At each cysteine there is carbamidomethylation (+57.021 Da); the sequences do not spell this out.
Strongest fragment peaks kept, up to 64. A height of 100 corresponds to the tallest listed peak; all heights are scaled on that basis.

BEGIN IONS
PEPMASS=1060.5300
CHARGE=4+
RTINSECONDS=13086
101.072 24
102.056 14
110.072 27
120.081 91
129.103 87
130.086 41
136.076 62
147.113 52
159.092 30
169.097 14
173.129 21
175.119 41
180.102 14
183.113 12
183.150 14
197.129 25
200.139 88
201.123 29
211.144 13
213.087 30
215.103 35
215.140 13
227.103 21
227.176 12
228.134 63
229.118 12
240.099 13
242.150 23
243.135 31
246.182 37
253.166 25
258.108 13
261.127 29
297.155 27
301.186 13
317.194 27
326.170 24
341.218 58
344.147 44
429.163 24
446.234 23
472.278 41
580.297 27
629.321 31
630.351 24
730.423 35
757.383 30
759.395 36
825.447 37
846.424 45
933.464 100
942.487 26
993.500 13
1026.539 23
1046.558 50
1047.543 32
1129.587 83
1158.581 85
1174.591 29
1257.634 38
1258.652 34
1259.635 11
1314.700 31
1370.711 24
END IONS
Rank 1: IFDLGRKKAKVDEFPLCGHMVSDEYEQLSSEALEAAR
Confidence: 90%
Calculated monoisotopic mass: 4238.0776 Da; Mass error: +3.1 ppm; Intensity explained: 29%; From protein: Large ribosomal subunit protein uL16 (RPL10, P27635); Location: 33-69; Order not shown by the fragments: I1-E26, A32-L33
Fragment ions: {"175.119": "y1 +R", "317.194": "y3 +AA", "446.234": "y4 +E", "630.351": "y6 +AL", "759.395": "y7 +E", "846.424": "y8 +S", "933.464": "y9 +S", "1046.558": "y10 +L", "1174.591": "y11 +Q", "344.147": "int. VDE", "101.072": "imm Q", "102.056": "imm E", "110.072": "imm H", "120.081": "imm F", "136.076": "imm Y"}

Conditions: The sample under study is from Homo sapiens. Conditions of this sample: material: peripheral blood mononuclear cells; treatment: untreated control; extract: cytoplasmic proteins; method: LC-MS/MS, Q Exactive. Cleavage enzyme: trypsin. Peptide fragmentation: HCD.